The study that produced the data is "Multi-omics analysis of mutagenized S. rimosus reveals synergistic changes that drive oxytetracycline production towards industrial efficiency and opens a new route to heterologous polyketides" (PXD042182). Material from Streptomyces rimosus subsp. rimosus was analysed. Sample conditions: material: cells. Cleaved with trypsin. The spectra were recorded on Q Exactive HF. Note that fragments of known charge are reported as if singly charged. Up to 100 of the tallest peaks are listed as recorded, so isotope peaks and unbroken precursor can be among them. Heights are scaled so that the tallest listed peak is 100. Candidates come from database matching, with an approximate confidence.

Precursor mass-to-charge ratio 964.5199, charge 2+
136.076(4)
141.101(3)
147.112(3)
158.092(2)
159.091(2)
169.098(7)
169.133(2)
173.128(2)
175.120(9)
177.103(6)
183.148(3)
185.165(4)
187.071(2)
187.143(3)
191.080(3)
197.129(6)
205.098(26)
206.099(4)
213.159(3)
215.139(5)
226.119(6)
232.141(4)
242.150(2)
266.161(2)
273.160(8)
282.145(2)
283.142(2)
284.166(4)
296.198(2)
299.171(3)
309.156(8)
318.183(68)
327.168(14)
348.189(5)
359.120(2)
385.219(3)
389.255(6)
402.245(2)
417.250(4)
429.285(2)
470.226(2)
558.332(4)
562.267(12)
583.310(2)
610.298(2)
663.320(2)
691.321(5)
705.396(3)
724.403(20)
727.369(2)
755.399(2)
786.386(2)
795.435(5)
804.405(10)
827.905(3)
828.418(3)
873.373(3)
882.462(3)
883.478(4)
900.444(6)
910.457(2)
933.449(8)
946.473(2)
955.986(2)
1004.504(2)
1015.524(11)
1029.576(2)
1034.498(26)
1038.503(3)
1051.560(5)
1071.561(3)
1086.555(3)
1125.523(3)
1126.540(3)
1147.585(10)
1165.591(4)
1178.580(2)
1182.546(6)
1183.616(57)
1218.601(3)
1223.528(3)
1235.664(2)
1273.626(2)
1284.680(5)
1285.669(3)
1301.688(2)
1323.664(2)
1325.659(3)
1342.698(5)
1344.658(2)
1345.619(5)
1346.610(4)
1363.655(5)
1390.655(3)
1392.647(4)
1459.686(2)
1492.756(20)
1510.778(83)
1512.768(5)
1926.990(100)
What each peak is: 147.112 -> y1 | 562.267 -> y5 | 663.320 -> y6 | 1015.524 -> y10 | 1178.580 -> y11 | 1325.659 -> y12 | 900.444 -> y9-H2O | 882.462 -> b16-H2O^2 | 136.076 -> imm. Y
Peptide call: KVIVYFYPAALTPGC[Carbamidomethyl]TK
How sure: likely, 70%
Other contenders: other - unlikely, 30%
Measured neutral mass: 1927.025 Da